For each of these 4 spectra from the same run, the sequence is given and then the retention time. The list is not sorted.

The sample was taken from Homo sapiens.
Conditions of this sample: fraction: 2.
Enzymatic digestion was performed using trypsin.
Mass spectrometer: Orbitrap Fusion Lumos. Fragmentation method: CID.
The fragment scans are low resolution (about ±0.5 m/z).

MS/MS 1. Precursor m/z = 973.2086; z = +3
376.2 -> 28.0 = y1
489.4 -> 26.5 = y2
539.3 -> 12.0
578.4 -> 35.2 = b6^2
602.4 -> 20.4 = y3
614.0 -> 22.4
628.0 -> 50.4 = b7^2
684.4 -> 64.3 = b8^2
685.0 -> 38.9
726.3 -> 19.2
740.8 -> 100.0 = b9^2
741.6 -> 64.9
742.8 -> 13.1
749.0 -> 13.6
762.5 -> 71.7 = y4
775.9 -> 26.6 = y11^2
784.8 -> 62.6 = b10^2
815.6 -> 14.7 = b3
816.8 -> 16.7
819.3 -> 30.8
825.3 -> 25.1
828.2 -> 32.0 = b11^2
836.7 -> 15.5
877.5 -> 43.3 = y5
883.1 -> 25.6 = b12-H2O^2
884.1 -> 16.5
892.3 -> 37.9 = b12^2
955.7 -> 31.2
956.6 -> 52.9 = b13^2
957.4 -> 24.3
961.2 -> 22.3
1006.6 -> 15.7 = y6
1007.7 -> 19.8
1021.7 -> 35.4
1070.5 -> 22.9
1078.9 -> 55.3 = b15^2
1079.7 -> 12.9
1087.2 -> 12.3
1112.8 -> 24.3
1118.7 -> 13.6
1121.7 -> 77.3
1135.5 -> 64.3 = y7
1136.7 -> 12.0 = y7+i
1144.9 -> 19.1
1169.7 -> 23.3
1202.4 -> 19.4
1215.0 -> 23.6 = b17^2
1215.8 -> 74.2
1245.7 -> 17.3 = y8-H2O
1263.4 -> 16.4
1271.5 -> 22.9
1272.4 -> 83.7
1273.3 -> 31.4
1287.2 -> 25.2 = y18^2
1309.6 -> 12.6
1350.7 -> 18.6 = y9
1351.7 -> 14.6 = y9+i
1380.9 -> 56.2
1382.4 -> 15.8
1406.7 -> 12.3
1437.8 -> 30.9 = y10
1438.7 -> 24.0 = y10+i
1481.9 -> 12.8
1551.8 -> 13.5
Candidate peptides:
1. [+229.1629]-DLK[+229.1629]PENVLLSSQEEDC[+57.0215]LIK[+229.1629] (99%)
RT: 107.8 min

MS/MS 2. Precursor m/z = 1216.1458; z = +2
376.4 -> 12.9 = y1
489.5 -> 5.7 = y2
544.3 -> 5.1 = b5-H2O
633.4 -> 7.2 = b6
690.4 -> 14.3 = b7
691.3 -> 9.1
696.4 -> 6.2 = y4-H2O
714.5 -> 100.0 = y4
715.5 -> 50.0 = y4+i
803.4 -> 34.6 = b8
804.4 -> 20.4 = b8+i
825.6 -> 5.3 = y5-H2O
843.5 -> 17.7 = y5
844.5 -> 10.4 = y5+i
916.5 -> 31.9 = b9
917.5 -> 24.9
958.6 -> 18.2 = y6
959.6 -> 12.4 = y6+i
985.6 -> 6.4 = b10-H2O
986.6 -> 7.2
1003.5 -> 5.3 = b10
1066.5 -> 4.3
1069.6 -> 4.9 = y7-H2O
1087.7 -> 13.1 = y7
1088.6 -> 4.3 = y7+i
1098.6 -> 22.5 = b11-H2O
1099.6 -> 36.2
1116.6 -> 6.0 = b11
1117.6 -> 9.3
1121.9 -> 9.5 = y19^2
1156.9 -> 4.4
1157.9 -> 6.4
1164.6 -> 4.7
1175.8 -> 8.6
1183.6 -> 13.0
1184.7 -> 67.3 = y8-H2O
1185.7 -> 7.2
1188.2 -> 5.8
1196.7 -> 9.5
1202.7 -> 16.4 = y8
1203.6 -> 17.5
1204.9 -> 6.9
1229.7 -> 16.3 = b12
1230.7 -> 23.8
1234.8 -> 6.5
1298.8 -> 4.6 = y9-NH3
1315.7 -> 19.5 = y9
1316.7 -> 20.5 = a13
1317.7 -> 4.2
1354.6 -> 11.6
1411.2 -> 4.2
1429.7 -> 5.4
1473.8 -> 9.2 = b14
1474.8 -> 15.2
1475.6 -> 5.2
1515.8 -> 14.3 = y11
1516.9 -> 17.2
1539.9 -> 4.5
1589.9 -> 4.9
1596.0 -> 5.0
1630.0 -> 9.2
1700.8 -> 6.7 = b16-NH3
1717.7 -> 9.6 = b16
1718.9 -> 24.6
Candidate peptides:
1. [+42.0106]-M[+15.9949]ITSAAGIISLLDEDEPQLK[+229.1629] (99%)
RT: 158.8 min

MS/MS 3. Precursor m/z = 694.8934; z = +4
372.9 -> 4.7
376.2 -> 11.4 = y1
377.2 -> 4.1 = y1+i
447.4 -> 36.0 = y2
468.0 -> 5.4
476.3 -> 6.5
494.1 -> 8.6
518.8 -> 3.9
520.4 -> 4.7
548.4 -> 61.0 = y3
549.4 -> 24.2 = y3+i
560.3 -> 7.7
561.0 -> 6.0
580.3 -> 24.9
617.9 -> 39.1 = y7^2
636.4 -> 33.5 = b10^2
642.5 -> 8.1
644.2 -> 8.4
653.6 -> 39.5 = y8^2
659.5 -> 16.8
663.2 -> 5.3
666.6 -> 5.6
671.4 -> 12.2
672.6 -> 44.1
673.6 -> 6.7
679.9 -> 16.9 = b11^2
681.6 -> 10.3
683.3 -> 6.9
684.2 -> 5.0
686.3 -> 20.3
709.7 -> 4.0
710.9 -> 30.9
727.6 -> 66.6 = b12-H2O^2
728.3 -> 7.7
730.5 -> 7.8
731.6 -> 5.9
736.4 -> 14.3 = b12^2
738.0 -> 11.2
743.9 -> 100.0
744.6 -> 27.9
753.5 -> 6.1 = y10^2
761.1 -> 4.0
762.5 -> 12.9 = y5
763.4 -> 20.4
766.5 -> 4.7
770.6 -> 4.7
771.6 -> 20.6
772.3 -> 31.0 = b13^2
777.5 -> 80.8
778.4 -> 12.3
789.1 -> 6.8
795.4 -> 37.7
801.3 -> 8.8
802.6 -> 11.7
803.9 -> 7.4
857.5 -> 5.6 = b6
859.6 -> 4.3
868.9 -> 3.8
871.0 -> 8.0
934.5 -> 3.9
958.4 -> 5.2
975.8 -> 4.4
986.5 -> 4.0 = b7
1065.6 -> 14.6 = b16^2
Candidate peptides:
1. [+229.1629]-LDSAQLEGDLSLADK[+229.1629]DVTAK[+229.1629] (99%)
RT: 110.3 min

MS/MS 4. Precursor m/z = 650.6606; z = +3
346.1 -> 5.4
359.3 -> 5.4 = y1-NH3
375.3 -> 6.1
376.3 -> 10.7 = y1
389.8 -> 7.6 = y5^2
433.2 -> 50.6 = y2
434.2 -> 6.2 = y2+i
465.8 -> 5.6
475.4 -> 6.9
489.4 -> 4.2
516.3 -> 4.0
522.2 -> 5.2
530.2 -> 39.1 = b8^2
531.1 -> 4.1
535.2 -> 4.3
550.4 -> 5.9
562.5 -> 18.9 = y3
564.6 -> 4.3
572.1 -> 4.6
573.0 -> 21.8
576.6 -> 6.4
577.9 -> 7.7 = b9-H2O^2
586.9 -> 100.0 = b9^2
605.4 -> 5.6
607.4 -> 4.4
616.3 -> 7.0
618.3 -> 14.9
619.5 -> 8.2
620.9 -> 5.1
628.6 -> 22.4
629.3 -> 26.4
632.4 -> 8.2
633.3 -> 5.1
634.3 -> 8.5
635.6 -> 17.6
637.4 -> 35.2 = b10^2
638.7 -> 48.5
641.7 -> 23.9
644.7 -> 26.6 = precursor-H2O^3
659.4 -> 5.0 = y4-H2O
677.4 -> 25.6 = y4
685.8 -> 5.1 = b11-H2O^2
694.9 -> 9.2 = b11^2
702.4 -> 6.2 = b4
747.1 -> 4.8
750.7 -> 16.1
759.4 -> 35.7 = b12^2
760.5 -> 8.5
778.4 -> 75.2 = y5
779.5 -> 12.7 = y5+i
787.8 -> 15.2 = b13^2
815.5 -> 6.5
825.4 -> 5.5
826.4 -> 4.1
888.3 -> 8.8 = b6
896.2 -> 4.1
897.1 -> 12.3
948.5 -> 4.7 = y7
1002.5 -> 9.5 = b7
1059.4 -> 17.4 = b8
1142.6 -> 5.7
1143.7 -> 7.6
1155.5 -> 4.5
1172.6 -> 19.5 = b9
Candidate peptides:
1. [+229.1629]-DLDEDANGITDEGK[+229.1629] (99%)
RT: 59.8 min